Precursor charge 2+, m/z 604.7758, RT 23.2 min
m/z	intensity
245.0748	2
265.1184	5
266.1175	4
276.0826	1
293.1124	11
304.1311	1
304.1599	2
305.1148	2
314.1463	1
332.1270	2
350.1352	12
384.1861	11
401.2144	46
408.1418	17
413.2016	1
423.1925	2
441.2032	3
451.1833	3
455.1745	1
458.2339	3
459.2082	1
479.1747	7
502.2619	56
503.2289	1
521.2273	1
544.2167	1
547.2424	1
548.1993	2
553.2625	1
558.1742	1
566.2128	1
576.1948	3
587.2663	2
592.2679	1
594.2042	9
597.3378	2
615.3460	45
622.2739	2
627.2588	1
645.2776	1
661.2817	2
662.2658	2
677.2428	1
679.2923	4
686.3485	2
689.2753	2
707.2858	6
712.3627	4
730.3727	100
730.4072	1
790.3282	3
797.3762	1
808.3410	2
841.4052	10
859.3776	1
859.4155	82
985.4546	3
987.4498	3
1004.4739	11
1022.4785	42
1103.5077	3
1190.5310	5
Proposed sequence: DAYEDLTPER (confident, 99%)
Molecular formula: C51H77N13O21
Calculated mass: 1207.5357 Da
Protein: NuoE, NADH dehydrogenase I, E subunit (nuoE, Q57DU7)
Peak assignments: 245.07 is internal-ED, 265.12 is internal-YE-CO, 293.11 is internal-YE, 304.16 is y2, 332.13 is b3-H2O, 350.14 is b3, 384.19 is y3-NH3, 401.21 is y3, 408.14 is internal-YED, 451.18 is a4, 459.21 is internal-EDLT, 479.17 is b4, 502.26 is y4, 503.23 is y8-NH3^2+, 521.23 is internal-YEDL, 566.21 is a5, 576.19 is b5-H2O, 594.20 is b5, 597.34 is y5-H2O, 615.35 is y5, 679.29 is a6, 689.28 is b6-H2O, 707.29 is b6, 712.36 is y6-H2O, 730.37 is y6, 790.33 is b7-H2O, 808.34 is b7, 841.41 is y7-H2O, 859.42 is y7, 1004.47 is y8-H2O, 1022.48 is y8

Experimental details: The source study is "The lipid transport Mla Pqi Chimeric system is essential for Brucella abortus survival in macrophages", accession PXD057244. Sampled organism(s): Brucella abortus. Sample details: material: cell lysate; extract: Strep-tag affinity pull-down of MpcA (MagStrep XT beads). The sample was digested using trypsin. Which instrument? timsTOF Pro.